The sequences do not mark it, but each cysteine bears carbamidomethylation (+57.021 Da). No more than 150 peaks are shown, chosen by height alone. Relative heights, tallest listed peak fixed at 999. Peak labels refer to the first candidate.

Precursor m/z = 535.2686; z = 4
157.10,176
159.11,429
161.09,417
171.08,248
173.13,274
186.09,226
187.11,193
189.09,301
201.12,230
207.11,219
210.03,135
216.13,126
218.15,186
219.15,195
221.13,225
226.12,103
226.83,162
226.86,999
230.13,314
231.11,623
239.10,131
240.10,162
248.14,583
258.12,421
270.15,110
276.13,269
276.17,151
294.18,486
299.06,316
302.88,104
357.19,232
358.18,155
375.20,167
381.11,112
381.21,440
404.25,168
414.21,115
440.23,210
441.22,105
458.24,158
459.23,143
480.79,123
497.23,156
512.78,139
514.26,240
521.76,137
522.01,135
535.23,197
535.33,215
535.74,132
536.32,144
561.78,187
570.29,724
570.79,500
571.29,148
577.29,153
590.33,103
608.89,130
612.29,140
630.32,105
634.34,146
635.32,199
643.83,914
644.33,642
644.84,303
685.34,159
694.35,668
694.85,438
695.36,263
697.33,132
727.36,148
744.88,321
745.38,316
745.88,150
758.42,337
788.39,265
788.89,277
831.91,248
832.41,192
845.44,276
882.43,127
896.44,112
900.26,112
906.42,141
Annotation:
- int(TS-CO), 161.09
- int(TS-H2O), 171.08
- int(VT-CO), 173.13
- int(TS), 189.09
- int(VT), 201.12
- int(SK), 216.13
- a(2), 248.14
- b(2)-H2O, 258.12
- b(2), 276.13
- y(2)-H2O, 276.17
- y(2), 294.18
- b(3)-H2O, 357.19
- b(3)-NH3, 358.18
- b(3), 375.20
- y(3), 381.21
- b(4)-H2O, 458.24
- b(4)-NH3, 459.23
- y(10)++, 512.78
- y(11)-NH3++, 561.78
- y(11)++, 570.29
- y(11)++ iso1, 570.79
- y(11)++ iso2, 571.29
- y(12)-NH3++, 635.32
- y(12)++, 643.83
- y(12)++ iso1, 644.33
- y(13)-H2O++, 685.34
- y(13)++, 694.35
- y(13)++ iso1, 694.85
- y(13)++ iso2, 695.36
- y(14)++, 744.88
- y(14)++ iso1, 745.38
- y(14)++ iso2, 745.88
- y(15)++, 788.39
- y(15)++ iso1, 788.89
- y(16)++, 831.91
- y(16)++ iso1, 832.41
- y(17)++, 882.43
Call: QFVTSSTTFN[Deamidated]RGGSASKSFK - 95%
Molecular formula: C93H144N26O32
Calculated monoisotopic mass: 2137.0440 Da
Mass error: +0.6 ppm
Share of listed intensity explained: 55%
Cleavages seen: 11 of 19
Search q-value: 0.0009
Observed mass: 2137.045 Da
Residues the ladder does not order: Q1-F2, R11-K17, F19-K20

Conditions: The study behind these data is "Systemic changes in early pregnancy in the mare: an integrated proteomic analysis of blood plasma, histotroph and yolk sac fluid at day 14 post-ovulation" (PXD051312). Sample organism: Equus caballus. Recorded for this sample: health: non-pregnant; time: day 14 post-ovulation. Enzyme: trypsin. Peptide fragmentation: HCD.